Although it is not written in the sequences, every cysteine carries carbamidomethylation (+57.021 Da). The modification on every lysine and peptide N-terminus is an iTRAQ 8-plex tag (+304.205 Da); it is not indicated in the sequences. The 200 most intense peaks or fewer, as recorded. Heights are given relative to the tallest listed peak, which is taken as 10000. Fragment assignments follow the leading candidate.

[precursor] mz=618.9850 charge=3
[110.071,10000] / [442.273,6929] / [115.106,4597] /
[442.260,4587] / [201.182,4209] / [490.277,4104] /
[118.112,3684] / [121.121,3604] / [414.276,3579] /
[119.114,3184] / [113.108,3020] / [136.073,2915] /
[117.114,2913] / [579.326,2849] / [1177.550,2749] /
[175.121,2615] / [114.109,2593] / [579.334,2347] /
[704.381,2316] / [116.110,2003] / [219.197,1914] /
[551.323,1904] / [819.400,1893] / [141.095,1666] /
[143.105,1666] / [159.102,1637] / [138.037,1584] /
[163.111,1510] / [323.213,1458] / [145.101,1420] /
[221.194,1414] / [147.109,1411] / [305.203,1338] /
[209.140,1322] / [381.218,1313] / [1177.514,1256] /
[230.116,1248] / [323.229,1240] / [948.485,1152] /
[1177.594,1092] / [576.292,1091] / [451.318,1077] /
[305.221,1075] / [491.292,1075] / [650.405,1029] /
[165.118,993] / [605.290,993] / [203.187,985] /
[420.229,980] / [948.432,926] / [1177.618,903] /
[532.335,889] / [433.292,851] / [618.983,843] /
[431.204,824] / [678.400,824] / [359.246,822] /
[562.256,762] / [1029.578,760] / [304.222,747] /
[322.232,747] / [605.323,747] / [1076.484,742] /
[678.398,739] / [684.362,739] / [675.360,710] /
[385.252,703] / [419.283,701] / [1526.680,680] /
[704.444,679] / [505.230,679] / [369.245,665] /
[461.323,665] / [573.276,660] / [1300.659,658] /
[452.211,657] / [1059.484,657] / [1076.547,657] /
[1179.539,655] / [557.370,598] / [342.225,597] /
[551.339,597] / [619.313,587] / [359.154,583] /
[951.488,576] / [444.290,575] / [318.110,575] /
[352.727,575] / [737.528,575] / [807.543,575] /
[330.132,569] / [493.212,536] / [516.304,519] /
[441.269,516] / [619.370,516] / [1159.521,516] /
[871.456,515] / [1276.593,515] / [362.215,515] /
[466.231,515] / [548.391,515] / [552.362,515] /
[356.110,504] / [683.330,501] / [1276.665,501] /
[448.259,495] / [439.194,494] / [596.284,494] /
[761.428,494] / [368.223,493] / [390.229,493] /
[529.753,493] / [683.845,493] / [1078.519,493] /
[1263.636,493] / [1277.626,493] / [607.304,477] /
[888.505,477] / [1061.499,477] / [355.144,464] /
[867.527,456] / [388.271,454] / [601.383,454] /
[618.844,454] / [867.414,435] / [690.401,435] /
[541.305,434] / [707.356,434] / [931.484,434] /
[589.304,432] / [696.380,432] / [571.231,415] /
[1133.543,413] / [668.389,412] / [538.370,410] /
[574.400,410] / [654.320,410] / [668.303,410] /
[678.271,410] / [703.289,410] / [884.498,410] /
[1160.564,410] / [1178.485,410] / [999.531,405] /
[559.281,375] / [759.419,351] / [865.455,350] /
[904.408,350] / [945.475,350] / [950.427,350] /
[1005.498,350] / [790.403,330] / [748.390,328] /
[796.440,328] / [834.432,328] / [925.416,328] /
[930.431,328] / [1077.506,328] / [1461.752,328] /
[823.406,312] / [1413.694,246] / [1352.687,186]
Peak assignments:
y1: 175.121
y3: 359.246
y4: 490.277
y6: 704.381
y7: 819.400
y8: 948.432
y9: 1076.484
y10: 1177.550
y12: 1413.694
y12++: 707.356
b1: 442.273
b2: 579.334
b3: 678.398
b4++: 390.229
b7++: 576.292
b9++: 683.330
y8-H2O: 930.431
y9-NH3: 1059.484
y9-H2O++: 529.753
y10-H2O: 1159.521
b4-H2O: 761.428
b4-H2O++: 381.218
b7-H2O: 1133.543
a1: 414.276
a2: 551.339
a3: 650.405
precursor+++: 618.983
internal-DMA: 318.110
internal-DVD: 330.132
internal-TQE: 359.154
imm(H): 110.071
reporter: 113.108
reporter: 114.109
reporter: 115.106
reporter: 116.110
reporter: 117.114
reporter: 118.112
reporter: 119.114
reporter: 121.121
precursor+++ isotope: 619.313
Assignment: HHVTQEDVDMAIR (0.99)
Formula: C71[13C]7H127N24[15N]O25S; Calculated mass: 1853.9361 Da; Mass error: -1.6 ppm; Order not fixed by the main ion series: V8-D9, A11-I12

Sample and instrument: The sample was prepared from Arachis hypogaea. Digestion of the proteins employed trypsin. For these measurements the instrument was TripleTOF 5600.